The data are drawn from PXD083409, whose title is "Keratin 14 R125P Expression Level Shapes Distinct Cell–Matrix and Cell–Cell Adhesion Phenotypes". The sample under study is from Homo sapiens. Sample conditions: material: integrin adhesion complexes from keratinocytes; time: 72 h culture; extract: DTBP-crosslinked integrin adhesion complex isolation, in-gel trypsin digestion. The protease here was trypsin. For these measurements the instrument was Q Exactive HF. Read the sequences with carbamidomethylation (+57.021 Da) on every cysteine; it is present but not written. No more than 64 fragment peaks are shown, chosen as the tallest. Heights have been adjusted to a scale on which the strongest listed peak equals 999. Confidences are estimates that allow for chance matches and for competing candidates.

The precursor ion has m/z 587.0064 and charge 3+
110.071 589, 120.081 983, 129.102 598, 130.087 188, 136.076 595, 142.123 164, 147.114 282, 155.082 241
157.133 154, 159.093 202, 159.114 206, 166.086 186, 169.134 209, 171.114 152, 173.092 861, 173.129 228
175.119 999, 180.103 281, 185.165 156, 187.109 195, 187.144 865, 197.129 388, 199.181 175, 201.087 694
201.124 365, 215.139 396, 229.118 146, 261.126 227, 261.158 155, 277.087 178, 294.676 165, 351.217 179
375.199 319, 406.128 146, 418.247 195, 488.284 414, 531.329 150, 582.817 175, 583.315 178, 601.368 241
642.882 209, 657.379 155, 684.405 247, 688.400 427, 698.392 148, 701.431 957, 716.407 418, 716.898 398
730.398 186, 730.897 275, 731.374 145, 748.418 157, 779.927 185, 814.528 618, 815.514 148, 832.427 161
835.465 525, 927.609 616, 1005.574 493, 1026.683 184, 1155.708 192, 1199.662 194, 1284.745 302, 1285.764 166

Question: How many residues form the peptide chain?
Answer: The peptide is 15 residues long.

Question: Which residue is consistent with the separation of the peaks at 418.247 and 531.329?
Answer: Observed 113.082, residue mass 113.084, matched to leucine or isoleucine (L/I).

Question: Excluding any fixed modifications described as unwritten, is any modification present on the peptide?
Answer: Yes, it bears oxidation on M4.

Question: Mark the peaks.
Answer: 175.119 [y1]; 187.144 [a2]; 197.129 [b2-H2O]; 215.139 [b2]; 294.676 [y5++]; 351.217 [y6++]; 406.128 [internal-M[Oxidation]EE]; 418.247 [y3]; 531.329 [y4]; 642.882 [y11++]; 684.405 [y6-NH3]; 701.431 [y6]; 716.407 [y12++]; 814.528 [y7]; 832.427 [b7]; 927.609 [y8]; 1026.683 [y9]; 1155.708 [y10]; 1284.745 [y11]

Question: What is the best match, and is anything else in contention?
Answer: LTLM[Oxidation]EEVLLLGLKDR - 0.99

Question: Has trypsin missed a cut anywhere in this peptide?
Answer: Missed sites: 1, after K13.

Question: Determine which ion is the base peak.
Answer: You are looking at y1 at m/z 175.119, which corresponds to the last residue (R), charge 1+.